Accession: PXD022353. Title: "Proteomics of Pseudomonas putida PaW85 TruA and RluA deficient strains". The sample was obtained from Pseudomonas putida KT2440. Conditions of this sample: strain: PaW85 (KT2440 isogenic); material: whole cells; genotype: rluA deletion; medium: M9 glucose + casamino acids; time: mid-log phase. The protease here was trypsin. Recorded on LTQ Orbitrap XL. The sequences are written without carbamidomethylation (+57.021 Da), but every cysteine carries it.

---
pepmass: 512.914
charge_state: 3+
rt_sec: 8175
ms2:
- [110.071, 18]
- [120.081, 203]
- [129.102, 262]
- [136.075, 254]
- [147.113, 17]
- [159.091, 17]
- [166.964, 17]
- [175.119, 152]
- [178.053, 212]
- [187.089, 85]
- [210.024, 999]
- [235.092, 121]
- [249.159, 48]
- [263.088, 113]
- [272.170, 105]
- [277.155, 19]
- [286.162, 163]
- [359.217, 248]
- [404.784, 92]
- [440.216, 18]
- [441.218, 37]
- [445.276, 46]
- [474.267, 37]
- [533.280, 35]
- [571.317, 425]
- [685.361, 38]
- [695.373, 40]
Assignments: 175.119 = y1 +R, 474.267 = y4 +DLA, 571.317 = y5 +P, 286.162 = y5++, 685.361 = y6 +N, 263.088 = b2 +MM, 277.155 = y5-H2O++, 235.092 = a2, 440.216 = internal-NPDL, 120.081 = imm. F
Peptide matches:
1. MMVFTGNANPDLAR - 0.90
PTMs: none
Molecular formula: C65H105N19O20S2
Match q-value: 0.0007
Protein: Ribose-phosphate pyrophosphokinase (prs, Q88PX6)
Residues: 4-17
Organism: Pseudomonas putida
Neutral mass: 1535.720 Da